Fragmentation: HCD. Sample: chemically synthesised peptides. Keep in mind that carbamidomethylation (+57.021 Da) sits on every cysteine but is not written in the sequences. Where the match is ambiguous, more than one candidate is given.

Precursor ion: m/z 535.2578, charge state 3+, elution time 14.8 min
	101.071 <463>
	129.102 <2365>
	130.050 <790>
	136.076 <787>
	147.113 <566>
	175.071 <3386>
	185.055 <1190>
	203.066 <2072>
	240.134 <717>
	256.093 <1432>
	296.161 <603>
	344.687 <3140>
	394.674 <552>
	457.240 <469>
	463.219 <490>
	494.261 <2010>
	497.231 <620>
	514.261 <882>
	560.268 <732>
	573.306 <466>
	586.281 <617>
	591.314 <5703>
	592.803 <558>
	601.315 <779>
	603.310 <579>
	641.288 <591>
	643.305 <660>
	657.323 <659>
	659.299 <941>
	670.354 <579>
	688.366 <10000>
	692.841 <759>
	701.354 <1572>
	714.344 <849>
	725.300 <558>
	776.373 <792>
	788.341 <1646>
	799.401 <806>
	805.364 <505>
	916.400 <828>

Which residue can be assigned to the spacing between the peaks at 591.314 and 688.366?
Here the gap is 97.052, a match for proline (P) with its residue mass of 97.053.

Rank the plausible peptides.
DSAEKQEQPPPSYK
Conf.: 99%

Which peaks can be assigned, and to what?
immonium Q 101.07, y1-18 129.10, immonium Y 136.08, y1 147.11, a2 175.07, b2-18 185.06, b2 203.07, b3-18 256.09, y5^2+ 296.16, y6^2+ 344.69, b7^2+ 394.67, int AEKQ 457.24, y4 494.26, int KQEQ 514.26, y5-18 573.31, y5 591.31, y10-17^2+ 592.80, y10^2+ 601.32, b6-18 641.29, y11-17^2+ 657.32, b6 659.30, y6-18 670.35, y6 688.37, y12-17^2+ 692.84, y12^2+ 701.35, b7 788.34, y7-17 799.40, b8 916.40

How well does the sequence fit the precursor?
The computed m/z is 535.2581; the error is therefore -0.6 ppm.

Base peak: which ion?
It is y6 at m/z 688.366: the last 6 residues (PPPSYK), charge 1+.